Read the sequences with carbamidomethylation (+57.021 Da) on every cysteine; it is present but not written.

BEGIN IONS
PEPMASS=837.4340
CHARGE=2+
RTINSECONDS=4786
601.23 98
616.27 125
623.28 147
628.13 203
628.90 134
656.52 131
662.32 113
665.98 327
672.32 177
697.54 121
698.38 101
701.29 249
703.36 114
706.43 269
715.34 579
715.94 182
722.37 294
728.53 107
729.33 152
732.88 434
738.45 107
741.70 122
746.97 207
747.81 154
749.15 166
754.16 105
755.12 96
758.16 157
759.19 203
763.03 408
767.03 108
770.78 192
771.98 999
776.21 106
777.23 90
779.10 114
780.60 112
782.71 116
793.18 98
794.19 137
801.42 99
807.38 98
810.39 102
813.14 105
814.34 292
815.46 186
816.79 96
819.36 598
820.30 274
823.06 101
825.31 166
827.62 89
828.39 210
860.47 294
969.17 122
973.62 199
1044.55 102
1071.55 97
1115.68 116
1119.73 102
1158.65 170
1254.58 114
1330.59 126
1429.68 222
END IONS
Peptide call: VDSQEAALKESGDVLL
Confidence in the match: near certain, 99%
Mods: none; Theoretical neutral mass: 1672.8519 Da; Error: +0.9 ppm; From protein: Ketimine reductase mu-crystallin (CRYM, Q14894); Observed mass: 1672.853 Da; Order not shown by the fragments: V1-E5, K9-E10, G12-D13
Peak identities: 665.98 is b13++; 701.29 is b7; 715.34 is b14++ or y7-NH3; 763.03 is b15-H2O++; 771.98 is b15++; 814.34 is b8; 815.46 is b8 M+1; 828.39 is precursor-H2O++; 860.47 is y8; 973.62 is y9; 1044.55 is y10; 1071.55 is b10; 1115.68 is y11; 1158.65 is b11; 1330.59 is b13; 1429.68 is b14

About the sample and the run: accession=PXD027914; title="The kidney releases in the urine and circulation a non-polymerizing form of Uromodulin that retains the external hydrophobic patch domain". organism=Homo sapiens. Conditions of this sample: method: Orbitrap Fusion Lumos, chymotrypsin digest, CID. The enzyme used for digestion was chymotrypsin. Fragmentation used: CID. Fragments were measured at unit resolution, so match them within 0.5 m/z.